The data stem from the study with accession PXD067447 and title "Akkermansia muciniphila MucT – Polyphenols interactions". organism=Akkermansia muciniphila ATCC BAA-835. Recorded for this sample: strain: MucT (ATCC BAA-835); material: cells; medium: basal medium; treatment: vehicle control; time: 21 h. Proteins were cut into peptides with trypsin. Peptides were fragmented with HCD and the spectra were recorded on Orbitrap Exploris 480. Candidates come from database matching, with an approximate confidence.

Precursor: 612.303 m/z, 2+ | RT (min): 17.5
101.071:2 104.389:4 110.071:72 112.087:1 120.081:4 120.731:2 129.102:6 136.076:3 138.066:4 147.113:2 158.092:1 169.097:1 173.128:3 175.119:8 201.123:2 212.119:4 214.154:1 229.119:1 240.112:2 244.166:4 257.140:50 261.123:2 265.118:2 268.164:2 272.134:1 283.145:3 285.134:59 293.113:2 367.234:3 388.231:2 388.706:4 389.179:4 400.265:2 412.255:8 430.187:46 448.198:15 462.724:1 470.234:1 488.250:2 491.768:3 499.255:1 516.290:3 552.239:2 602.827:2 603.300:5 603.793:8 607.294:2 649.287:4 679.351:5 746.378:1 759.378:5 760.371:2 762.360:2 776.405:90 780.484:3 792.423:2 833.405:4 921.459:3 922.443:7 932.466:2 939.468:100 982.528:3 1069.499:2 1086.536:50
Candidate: HFYPYQVNR, 99%
PTMs: none
Explained intensity: 85%
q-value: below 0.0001
From protein: Ornithine carbamoyltransferase (arcB, B2UML6)
Protein positions: 237-245
Residues whose order the peaks leave open: V7-N8
Explained peaks: y1 175.119; y3 388.231; y4 516.290; y5 679.351; y6 776.405; y6 2+ 388.706; y7 939.468; y7 2+ 470.234; y8 1086.536; b2 285.134; b3 448.198; y1-NH3 158.092; y2-NH3 272.134; y6-NH3 759.378; y7-NH3 922.443; b3-H2O 430.187; a2 257.140; prec-H2O 2+ 603.300; prec-NH3 2+ 603.793; YP internal 261.123; PYQ internal 389.179; PYQV internal 488.250; Q immonium 101.071; H immonium 110.071; R-NH3 immonium 112.087; F immonium 120.081; Y immonium 136.076